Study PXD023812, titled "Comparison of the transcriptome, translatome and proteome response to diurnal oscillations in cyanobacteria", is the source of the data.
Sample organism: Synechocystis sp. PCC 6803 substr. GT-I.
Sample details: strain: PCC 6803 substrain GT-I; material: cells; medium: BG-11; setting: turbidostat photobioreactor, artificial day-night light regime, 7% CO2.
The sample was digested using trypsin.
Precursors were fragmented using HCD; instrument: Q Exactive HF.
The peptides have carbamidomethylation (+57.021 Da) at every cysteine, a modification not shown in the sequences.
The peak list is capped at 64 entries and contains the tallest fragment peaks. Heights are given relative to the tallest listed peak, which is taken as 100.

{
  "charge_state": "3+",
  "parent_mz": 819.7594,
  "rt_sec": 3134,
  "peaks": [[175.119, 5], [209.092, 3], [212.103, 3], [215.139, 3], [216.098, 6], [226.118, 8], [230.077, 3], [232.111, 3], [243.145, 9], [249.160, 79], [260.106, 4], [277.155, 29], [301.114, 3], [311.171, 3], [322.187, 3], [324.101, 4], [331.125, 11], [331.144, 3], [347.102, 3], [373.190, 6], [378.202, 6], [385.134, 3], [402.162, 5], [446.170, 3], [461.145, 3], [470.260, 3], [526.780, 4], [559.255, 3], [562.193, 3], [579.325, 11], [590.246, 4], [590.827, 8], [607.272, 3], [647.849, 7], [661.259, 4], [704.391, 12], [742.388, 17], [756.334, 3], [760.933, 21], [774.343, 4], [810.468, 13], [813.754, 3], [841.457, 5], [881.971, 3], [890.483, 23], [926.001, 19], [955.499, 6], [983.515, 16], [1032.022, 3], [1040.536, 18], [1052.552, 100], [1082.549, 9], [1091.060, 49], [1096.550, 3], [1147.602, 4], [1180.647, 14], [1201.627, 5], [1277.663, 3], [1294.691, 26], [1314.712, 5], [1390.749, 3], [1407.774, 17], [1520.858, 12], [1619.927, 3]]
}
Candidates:
* YLTNDACVLLNKPNVYGSIFR: confident
Modified residues: only the fixed ones; Elemental formula: C111H173N29O32S; Error: +1.7 ppm; Share of listed intensity explained: 93%; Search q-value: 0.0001; From protein: Probable adenylyltransferase/sulfurtransferase MoeZ (moeB, P74344); Residues: 143-163; Stretches of unproven order: G17-I19
Matched peaks:
175.119: y1
322.187: y2
579.325: y5
742.388: y6
841.457: y7
955.499: y8
1052.552: y9
526.780: y9^2+
1180.647: y10
590.827: y10^2+
1294.691: y11
647.849: y11^2+
1407.774: y12
704.391: y12^2+
1520.858: y13
760.933: y13^2+
1619.927: y14
810.468: y14^2+
890.483: y15^2+
926.001: y16^2+
983.515: y17^2+
1040.536: y18^2+
1091.060: y19^2+
1147.602: y20^2+
277.155: b2
378.202: b3
607.272: b5
1277.663: y11-17
1390.749: y12-17
881.971: y15-17^2+
1032.022: y18-17^2+
1082.549: y19-17^2+
590.246: b5-17
249.160: a2
813.754: p-18^3+
212.103: internal PN
215.139: internal LT
216.098: internal TN
230.077: internal ND
232.111: internal CV-28
243.145: internal NK
260.106: internal CV
301.114: internal NDA
311.171: internal PNV
331.125: internal TND
331.144: internal ACV
347.102: internal DAC
373.190: internal CVL
402.162: internal TNDA
446.170: internal DACV
461.145: internal NDAC